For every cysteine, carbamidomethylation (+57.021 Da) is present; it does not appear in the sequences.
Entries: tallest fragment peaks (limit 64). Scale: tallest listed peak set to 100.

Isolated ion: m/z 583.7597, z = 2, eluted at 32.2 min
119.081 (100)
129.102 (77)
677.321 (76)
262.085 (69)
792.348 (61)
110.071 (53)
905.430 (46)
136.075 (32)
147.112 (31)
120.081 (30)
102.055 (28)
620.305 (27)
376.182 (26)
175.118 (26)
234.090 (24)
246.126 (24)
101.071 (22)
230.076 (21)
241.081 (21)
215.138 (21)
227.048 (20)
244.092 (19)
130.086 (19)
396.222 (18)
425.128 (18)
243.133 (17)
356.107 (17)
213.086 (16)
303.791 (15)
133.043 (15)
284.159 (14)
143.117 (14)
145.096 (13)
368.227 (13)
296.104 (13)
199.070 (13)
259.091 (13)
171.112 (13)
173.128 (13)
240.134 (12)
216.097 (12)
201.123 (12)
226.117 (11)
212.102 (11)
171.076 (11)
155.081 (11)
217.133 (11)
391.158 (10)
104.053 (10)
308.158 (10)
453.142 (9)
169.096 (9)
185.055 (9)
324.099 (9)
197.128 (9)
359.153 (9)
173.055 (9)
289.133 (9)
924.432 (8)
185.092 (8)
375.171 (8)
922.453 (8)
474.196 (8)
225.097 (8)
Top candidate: TCLDGPFNDK
Confidence in the match: 99%
PTMs: only the fixed ones | Precursor mass error: -2.2 ppm | Matched intensity: 39% | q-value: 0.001 | Protein: Deleted in malignant brain tumors 1 protein-like (LOC116299620, A0A6P8IDD0)
Fragment annotation: 129.102 -> y1-H2O+ | 677.321 -> y6+ | 262.085 -> b2+ | 792.348 -> y7+ | 905.430 -> y8+ | 147.112 -> y1+ | 120.081 -> immonium F | 620.305 -> y5+ | 376.182 -> y3+ | 234.090 -> a2+ | 130.086 -> y1-NH3+ | 133.043 -> immonium C(cam) | 359.153 -> y3-NH3+ | 375.171 -> b3+ | 474.196 -> int(PFND)

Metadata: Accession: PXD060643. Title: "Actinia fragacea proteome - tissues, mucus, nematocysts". The biological source of the sample is Actinia fragacea. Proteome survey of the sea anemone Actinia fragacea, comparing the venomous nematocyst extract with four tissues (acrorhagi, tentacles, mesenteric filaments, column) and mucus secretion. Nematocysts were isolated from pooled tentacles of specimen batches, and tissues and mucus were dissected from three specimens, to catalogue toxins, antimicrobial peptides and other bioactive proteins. The digestion used trypsin. Run on Q Exactive HF, fragmented with HCD.